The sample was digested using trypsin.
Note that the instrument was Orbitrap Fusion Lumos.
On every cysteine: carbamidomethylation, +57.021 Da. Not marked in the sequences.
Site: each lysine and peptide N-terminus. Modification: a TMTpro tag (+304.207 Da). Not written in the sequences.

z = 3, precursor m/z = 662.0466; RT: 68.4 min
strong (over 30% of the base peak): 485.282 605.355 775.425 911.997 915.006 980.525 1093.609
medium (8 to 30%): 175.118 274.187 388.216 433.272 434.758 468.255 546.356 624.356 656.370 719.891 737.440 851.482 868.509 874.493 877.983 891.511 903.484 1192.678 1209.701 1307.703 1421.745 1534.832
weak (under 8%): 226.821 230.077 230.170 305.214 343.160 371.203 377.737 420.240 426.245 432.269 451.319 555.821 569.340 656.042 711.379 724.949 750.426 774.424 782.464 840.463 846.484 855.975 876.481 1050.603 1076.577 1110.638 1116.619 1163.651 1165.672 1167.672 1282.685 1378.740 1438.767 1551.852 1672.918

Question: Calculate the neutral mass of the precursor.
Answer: First m/z − 1.00728, then × 3: 1983.118 Da.

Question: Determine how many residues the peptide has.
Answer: A total of 14 residues.

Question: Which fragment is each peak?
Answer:
  175.118 y(1)
  230.077 ND internal
  274.187 y(2)
  305.214 whole tag
  343.160 IND internal
  371.203 y(3)-NH3
  377.737 y(6)(2+)
  426.245 y(7)-NH3(2+)
  433.272 b(1)
  434.758 y(7)(2+)
  468.255 y(4)-NH3
  485.282 y(4)
  546.356 b(2)
  555.821 y(9)(2+)
  605.355 y(10)(2+)
  624.356 y(5)-NH3
  656.042 parent-H2O(3+)
  656.370 parent-NH3(3+)
  711.379 y(12)-NH3(2+)
  719.891 y(12)(2+)
  737.440 y(6)-NH3
  750.426 b(10)(2+)
  775.425 b(4)
  851.482 y(7)-NH3
  855.975 b(12)(2+)
  868.509 y(7)
  874.493 b(5)
  980.525 y(8)-NH3
  1093.609 y(9)-NH3
  1110.638 y(9)
  1116.619 b(7)
  1192.678 y(10)-NH3
  1209.701 y(10)
  1307.703 y(11)-NH3
  1421.745 y(12)-NH3
  1438.767 y(12)
  1534.832 y(13)-NH3
  1551.852 y(13)

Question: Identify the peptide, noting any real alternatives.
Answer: QINDVIENIRPNVR
Est. probability: 99%
Other possibilities: n/a

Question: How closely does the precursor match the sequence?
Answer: The theoretical value, m/z 662.0468, yields a relative error of -0.3 ppm.

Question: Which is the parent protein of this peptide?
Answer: Prepilin-type N-terminal cleavage/methylation domain-containing protein (Bd2725, Q6MJP5), residues 53 to 66.